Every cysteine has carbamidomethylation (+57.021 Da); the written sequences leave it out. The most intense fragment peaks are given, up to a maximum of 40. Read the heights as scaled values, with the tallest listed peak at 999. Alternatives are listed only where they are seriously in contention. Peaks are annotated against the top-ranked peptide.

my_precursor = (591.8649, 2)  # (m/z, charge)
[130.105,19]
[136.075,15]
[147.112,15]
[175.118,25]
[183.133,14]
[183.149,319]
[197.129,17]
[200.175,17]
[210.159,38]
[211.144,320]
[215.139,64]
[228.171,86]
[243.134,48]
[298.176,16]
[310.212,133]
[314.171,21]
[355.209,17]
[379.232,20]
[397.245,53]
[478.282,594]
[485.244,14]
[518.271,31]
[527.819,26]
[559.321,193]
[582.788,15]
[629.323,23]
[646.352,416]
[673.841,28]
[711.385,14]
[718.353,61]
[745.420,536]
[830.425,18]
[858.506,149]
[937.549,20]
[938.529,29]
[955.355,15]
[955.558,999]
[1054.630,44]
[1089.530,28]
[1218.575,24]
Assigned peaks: y1 175.12, y5 559.32, y6 646.35, y7 745.42, y8 858.51, y9 955.56, y9^2 478.28, y10 1054.63, y10^2 527.82, b2 228.17, y6-17 629.32, y9-18 937.55, y9-17 938.53, b2-18 210.16, b2-17 211.14, a2 200.18, internal-VP 197.13, internal-SPI 298.18, internal-VPL 310.21, internal-PLVS 397.25
Peptide matches:
#1 KVPLVSPISSR	99%
Formula: C53H95N15O15
Theoretical neutral mass: 1181.7132 Da
Intensity explained: 82%
Cleavages seen: 7 of 10
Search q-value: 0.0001
Species: Mus musculus
Residues the ladder does not order: P7-S10
Another precursor seems to contribute: LEALKEGGGSLAEYHAK (3+), giving y1 147.11, b2 243.13, b3 314.17, y3 355.21, y4 518.27, y6 718.35, y11 1089.53, y12 1218.58

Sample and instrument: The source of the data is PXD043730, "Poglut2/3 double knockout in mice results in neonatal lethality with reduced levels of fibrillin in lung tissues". The analysed material came from Mus musculus. The protein sample was treated with trypsin for digestion. These are HCD spectra acquired on Q Exactive.